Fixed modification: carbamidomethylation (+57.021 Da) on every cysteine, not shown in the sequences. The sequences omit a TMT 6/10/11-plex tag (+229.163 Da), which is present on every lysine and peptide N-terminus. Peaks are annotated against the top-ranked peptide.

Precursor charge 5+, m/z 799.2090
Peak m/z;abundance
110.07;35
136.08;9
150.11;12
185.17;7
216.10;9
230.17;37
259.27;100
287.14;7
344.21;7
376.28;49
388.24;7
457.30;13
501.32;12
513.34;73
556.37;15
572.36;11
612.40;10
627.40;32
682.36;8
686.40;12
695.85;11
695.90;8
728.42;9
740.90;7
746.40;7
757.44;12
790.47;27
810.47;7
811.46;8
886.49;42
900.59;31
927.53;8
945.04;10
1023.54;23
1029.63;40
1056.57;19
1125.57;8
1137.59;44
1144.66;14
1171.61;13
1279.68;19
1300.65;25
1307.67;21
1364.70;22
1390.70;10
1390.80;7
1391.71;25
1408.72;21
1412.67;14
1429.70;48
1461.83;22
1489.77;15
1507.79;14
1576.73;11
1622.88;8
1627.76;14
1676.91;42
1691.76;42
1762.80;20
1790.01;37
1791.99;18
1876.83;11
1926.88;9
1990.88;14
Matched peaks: [(900.59, "y6"), (1029.63, "y7 +E"), (1144.66, "y8 +D"), (1390.80, "y10 +FV"), (695.90, "y10++"), (1461.83, "y11 +A"), (1676.91, "y13 +SQ"), (1790.01, "y14 +I"), (945.04, "y15++ +V"), (388.24, "b2 +SA"), (501.32, "b3 +I"), (572.36, "b4 +A"), (686.40, "b5 +N"), (757.44, "b6 +A"), (886.49, "b7 +E"), (1023.54, "b8 +H"), (1137.59, "b9 +N"), (1300.65, "b10 +Y"), (1429.70, "b11 +E"), (1576.73, "b12 +M[Oxidation]"), (1691.76, "b13 +D"), (1762.80, "b14 +A"), (1876.83, "b15 +N"), (1990.88, "b16 +N"), (1412.67, "b11-NH3"), (1627.76, "b13-CH4SO"), (1926.88, "b16-CH4SO"), (216.10, "internal-SQ"), (287.14, "internal-SQA"), (110.07, "imm H"), (136.08, "imm Y"), (230.17, "whole tag")]
ID: SAIANAEHNYEM[Oxidation]DANNLVISQAFVDEGPTLKR, probability 0.99
PTMs: oxidation on M12 | Precursor error: -1.6 ppm | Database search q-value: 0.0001 | Organism: Bacillus subtilis

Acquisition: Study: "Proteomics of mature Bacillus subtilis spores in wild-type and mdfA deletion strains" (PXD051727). Species of origin: Bacillus subtilis PY79. Conditions of this sample: strain: PY79; material: mature spores; extract: high pH reversed-phase peptide fraction; fraction: 4. The peptides result from digestion with trypsin. Spectra were acquired on Orbitrap Fusion.